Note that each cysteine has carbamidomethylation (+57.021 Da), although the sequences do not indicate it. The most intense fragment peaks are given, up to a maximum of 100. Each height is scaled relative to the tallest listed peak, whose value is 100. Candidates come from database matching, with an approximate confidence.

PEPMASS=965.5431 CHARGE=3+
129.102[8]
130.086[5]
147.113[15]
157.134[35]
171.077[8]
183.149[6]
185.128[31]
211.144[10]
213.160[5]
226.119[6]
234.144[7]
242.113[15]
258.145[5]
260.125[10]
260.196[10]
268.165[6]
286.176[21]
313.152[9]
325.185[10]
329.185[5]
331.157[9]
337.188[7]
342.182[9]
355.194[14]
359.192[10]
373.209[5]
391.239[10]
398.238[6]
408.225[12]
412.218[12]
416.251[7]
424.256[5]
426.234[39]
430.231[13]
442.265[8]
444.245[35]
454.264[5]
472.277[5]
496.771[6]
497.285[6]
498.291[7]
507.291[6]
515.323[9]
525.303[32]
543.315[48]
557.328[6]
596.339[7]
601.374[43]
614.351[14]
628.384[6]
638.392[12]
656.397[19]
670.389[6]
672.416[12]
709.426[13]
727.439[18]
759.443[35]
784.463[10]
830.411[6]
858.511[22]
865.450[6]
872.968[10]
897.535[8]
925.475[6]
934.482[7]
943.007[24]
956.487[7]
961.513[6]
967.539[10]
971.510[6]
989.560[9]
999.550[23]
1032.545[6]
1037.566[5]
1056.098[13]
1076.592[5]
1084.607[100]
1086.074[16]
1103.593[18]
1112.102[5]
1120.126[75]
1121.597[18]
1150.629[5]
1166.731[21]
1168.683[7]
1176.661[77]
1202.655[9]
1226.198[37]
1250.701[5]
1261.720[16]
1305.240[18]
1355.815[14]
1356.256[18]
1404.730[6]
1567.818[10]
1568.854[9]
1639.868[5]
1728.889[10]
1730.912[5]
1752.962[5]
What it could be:
- ALTSAVLAGLIRPQVSDVNMVSAPIMIK (99%)
Monoisotopic mass: 2893.6133 Da | Precursor error: -2.0 ppm | Backbone bonds with an ion: 22 of 27 | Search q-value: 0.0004 | Organism: Rhizobium johnstonii | Neutral mass: 2893.607 Da | Stretches of unproven order: A1-L2, P13-V15, S16-D17, P24-I25
Annotation: 147.113 -> y1 | 260.196 -> y2 | 391.239 -> y3 | 601.374 -> y5 | 672.416 -> y6 | 759.443 -> y7 | 858.511 -> y8 | 989.560 -> y9 | 1103.593 -> y10 | 1202.655 -> y11 | 1404.730 -> y13 | 1728.889 -> y16 | 943.007 -> y17++ | 999.550 -> y18++ | 1056.098 -> y19++ | 1084.607 -> y20++ | 1120.126 -> y21++ | 1176.661 -> y22++ | 1226.198 -> y23++ | 1261.720 -> y24++ | 1305.240 -> y25++ | 185.128 -> b2 | 286.176 -> b3 | 373.209 -> b4 | 444.245 -> b5 | 543.315 -> b6 | 656.397 -> b7 | 727.439 -> b8 | 784.463 -> b9 | 897.535 -> b10 | 1166.731 -> b12 | 1112.102 -> b22++ | 129.102 -> y1-H2O | 130.086 -> y1-NH3 | 934.482 -> y17-NH3++ | 268.165 -> b3-H2O | 355.194 -> b4-H2O | 426.234 -> b5-H2O | 525.303 -> b6-H2O | 638.392 -> b7-H2O | 709.426 -> b8-H2O | 157.134 -> a2 | 416.251 -> a5 | 515.323 -> a6 | 183.149 -> PI-CO internal | 211.144 -> PI internal | 213.160 -> VL internal | 226.119 -> PQ internal | 242.113 -> TSA-H2O internal | 258.145 -> SAV internal | 260.125 -> TSA internal | 325.185 -> PQV internal | 342.182 -> PIM internal | 359.192 -> TSAV internal | 412.218 -> PQVS internal

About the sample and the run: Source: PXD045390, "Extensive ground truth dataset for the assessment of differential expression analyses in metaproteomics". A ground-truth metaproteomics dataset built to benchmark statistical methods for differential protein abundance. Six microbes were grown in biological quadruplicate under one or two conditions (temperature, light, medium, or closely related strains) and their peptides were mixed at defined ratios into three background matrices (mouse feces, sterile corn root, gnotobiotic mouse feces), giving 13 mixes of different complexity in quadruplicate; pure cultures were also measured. The digest was prepared with trypsin. Acquisition details: instrument Orbitrap Exploris 480, fragmentation HCD.